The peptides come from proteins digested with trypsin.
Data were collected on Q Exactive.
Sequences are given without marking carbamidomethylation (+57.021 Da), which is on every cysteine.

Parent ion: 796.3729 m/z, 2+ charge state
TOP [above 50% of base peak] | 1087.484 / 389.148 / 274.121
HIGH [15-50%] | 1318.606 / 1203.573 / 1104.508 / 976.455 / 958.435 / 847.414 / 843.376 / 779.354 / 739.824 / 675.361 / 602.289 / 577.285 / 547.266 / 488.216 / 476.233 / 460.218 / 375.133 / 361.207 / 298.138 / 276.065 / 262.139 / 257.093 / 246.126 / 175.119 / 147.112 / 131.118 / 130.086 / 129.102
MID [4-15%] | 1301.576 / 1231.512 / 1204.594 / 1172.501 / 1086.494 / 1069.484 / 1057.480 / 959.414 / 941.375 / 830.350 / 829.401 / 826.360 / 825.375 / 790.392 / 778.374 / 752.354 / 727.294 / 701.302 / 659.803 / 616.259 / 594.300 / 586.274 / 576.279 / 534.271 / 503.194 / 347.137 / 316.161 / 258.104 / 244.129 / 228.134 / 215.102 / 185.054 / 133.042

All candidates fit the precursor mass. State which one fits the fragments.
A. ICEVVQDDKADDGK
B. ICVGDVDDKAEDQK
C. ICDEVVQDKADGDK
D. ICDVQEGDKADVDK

Answer: D
The matched b and y ions number 6 for A, 5 for B, 10 for C and 20 for D.

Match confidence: strong
Fragment assignments:
129.102	y1-H2O
130.086	y1-NH3
133.042	immonium C(cam)
147.112	y1
215.102	int DV
228.134	int VQ
244.129	y2-H2O
246.126	a2
262.139	y2
274.121	b2
276.065	int CD
361.207	y3
375.133	int CDV
389.148	b3
460.218	a4
476.233	y4
488.216	b4
547.266	y5
602.289	y11++
616.259	b11++
659.803	y12++
675.361	y6
727.294	b6-H2O
739.824	y13++
790.392	y7
829.401	y8-H2O
847.414	y8
958.435	y9-H2O
959.414	y9-NH3
976.455	y9
1086.494	y10-H2O
1087.484	y10-NH3
1104.508	y10
1203.573	y11
1231.512	b11
1301.576	y12-NH3
1318.606	y12